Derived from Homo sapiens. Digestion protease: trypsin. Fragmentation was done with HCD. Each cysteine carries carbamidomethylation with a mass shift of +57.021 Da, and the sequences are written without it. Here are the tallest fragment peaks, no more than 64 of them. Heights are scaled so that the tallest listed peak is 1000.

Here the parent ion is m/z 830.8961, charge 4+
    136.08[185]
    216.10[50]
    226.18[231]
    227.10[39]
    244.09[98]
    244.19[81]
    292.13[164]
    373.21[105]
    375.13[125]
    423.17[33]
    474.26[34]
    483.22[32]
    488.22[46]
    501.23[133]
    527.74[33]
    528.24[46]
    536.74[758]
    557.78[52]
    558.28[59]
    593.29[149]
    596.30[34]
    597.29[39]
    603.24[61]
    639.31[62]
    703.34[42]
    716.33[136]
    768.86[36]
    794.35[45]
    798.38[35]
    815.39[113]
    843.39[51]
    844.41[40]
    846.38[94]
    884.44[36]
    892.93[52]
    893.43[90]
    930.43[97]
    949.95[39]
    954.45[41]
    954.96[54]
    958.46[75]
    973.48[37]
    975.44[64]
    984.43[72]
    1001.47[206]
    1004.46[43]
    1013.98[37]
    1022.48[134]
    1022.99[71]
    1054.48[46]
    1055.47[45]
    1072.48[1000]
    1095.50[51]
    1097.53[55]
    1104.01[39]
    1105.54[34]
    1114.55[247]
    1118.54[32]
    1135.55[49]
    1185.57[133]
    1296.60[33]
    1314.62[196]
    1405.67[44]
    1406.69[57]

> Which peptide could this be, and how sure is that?
NEMLDIVDAIYQMVGNTVELPEEENTPEK
ID confidence: very strong
Other possibilities: none close

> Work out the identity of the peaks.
{"y3 +PEK": 373.21, "y4 +T": 474.26, "y7 +EEN": 846.38, "y8 +E": 975.44, "y9 +P": 1072.48, "y9^2+": 536.74, "y10 +L": 1185.57, "y10^2+": 593.29, "y11 +E": 1314.62, "y15^2+": 843.39, "y16^2+ +V": 892.93, "y17^2+ +M": 958.46, "y18^2+ +Q": 1022.48, "y19^2+ +Y": 1104.01, "b2 +NE": 244.09, "b3 +M": 375.13, "b4 +L": 488.22, "b5 +D": 603.24, "b6 +I": 716.33, "b7 +V": 815.39, "b8 +D": 930.43, "b9 +A": 1001.47, "b10 +I": 1114.55, "b12 +YQ": 1405.67, "y9-18": 1054.48, "y9-17": 1055.47, "y9-18^2+": 527.74, "y11-18": 1296.60, "y17-17^2+": 949.95, "y18-17^2+": 1013.98, "y19-17^2+": 1095.50, "b7-17": 798.38, "b9-17": 984.43, "b10-17": 1097.53, "a2": 216.10, "internal PE": 227.10, "internal YQ": 292.13, "internal YQM": 423.17, "Imm-Y": 136.08, "y16^2+ 13C": 893.43}

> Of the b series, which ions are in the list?
b2, b3, b4, b5, b6, b7, b8, b9, b10 and b12.